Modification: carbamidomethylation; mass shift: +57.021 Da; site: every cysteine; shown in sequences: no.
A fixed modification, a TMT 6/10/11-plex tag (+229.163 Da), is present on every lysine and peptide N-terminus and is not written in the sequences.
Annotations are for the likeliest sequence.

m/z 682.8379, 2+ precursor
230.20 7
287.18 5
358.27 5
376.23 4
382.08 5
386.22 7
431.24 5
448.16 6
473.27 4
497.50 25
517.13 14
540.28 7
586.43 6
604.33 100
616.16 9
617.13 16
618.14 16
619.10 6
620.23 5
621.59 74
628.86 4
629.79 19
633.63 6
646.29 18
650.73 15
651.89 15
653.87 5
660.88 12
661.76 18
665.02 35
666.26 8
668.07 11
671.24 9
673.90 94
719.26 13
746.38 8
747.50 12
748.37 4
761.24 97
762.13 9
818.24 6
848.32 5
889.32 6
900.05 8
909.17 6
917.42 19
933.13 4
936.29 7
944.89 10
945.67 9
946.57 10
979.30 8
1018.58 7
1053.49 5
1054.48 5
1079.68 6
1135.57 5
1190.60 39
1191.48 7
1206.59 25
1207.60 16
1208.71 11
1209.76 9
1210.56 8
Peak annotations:
y4 448.16
y6 604.33
y7 719.26
y8 848.32
y9 979.30
b1 287.18
b2 386.22
b3 517.13
b4 646.29
b5 761.24
b6 818.24
b7 917.42
b8 1018.58
b10 1190.60
y4-NH3 431.24
a2 358.27
a7 889.32
p-H2O^2 673.90
b5+i 762.13
b10+i 1191.48
Call: GVMEDGVTGDR
Conf.: near certain
Explained intensity: 48%
Backbone bonds with an ion: 9 of 10
Source protein: Transmembrane protein (PAPYR_1683, A0ABQ8US67)
Position in protein: 231-241
Residues the ladder does not order: G9-D10

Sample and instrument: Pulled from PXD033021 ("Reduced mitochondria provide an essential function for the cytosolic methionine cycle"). The origin of the sample is Paratrimastix pyriformis. Recorded for this sample: material: cells; tmt channels: differential centrifugation subcellular fractions (LOPIT). enzyme=trypsin. Mass spectrometer: Orbitrap Fusion. Fragmentation method: CID. Fragment tolerance: 0.5 m/z.